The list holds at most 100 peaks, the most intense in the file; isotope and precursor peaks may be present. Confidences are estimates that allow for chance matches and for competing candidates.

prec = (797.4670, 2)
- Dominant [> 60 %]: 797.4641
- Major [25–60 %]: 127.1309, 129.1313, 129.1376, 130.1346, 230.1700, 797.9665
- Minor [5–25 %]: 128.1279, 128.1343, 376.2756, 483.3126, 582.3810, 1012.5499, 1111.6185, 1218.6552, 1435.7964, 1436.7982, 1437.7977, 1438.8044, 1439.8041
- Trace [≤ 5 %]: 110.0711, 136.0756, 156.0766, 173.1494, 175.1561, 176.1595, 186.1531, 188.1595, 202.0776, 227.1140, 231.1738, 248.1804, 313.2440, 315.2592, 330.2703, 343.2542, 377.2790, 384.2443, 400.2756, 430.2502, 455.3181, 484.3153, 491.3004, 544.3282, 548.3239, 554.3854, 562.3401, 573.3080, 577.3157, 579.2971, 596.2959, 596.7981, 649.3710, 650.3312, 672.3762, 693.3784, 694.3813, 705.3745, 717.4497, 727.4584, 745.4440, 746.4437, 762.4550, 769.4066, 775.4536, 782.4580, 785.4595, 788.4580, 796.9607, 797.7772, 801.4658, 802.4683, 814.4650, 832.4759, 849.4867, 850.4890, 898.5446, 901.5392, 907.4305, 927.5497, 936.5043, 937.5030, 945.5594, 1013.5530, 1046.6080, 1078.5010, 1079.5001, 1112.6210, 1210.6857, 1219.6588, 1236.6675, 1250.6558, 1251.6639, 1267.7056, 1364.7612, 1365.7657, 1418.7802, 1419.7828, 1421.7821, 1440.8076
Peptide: (tmt)-PGVVYSLTGDK(tmt)
How sure: high
Other candidates: nothing close
Mods: a TMT 6/10/11-plex tag on the N-terminus and a TMT 6/10/11-plex tag on K11
Precursor mass error: +0.9 ppm
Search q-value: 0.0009
Precursor neutral mass: 1592.919 Da
Stretches of unproven order: none
Identified fragments:
reporter ion 127.1309
reporter ion 128.1279
reporter ion 128.1343
reporter ion 129.1313
reporter ion 129.1376
reporter ion 130.1346
Imm-Y 136.0756
intact tag 230.1700
intact tag 13C 231.1738
y1 376.2756
y1 13C 377.2790
b2 384.2443
a3 455.3181
b3 483.3126
b3 13C 484.3153
y2 491.3004
y3 548.3239
a4 554.3854
b4 582.3810
y4 649.3710
a5 717.4497
b5 745.4440
b5 13C 746.4437
y5 762.4550
parent-H2O++ 788.4580
parent++ 797.4641
parent++ 13C 797.9665
b6-H2O 814.4650
b6 832.4759
y6 849.4867
y6 13C 850.4890
b7-H2O 927.5497
b7 945.5594
y7 1012.5499
y7 13C 1013.5530
b8 1046.6080
y8 1111.6185
y8 13C 1112.6210
y9 1210.6857
b10 1218.6552
b10 13C 1219.6588
y10 1267.7056

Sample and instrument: Sample organism: Chryseobacterium sp. P567. Conditions of this sample: strain: WX1; material: cells; time: 24 h; medium: doxycycline degradation medium. Proteolysis was carried out with trypsin. Acquired on Orbitrap Exploris 480 with HCD.